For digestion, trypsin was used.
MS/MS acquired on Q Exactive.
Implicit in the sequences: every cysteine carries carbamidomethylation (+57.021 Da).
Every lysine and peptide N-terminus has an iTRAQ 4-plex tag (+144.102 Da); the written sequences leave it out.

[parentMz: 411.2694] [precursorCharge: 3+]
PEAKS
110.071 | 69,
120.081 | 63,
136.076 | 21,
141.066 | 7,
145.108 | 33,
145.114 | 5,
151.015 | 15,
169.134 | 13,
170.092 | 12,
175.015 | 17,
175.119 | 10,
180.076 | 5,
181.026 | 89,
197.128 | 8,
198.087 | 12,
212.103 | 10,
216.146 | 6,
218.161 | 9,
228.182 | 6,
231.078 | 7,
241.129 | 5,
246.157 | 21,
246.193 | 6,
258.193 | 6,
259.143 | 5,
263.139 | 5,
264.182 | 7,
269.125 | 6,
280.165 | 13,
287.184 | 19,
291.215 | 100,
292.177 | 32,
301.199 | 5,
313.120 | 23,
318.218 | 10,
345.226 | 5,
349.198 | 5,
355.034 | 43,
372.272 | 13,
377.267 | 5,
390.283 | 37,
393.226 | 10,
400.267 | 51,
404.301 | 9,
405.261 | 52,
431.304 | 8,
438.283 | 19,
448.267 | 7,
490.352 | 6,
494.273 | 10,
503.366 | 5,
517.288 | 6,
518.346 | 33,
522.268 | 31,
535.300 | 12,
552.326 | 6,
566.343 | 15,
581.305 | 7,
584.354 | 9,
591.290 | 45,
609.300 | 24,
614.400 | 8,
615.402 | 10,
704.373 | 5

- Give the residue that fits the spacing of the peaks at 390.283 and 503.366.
  Measured gap 113.083 versus residue mass 113.084: a match to leucine or isoleucine (L/I).

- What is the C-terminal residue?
  That is lysine (K).

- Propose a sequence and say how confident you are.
  FIIPNIVK
Probability: 90%

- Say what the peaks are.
  291.22 y1 | 390.28 y2 | 503.37 y3 | 292.18 b1 | 405.26 b2 | 518.35 b3 | 615.40 b4 | 372.27 y2-H2O | 264.18 a1 | 377.27 a2 | 490.35 a3 | 120.08 Imm-F | 145.11 intact tag

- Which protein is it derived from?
  L-lactate dehydrogenase A chain (Ldha, P06151), residues 119 to 126.

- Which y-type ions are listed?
  y1, y2 and y3.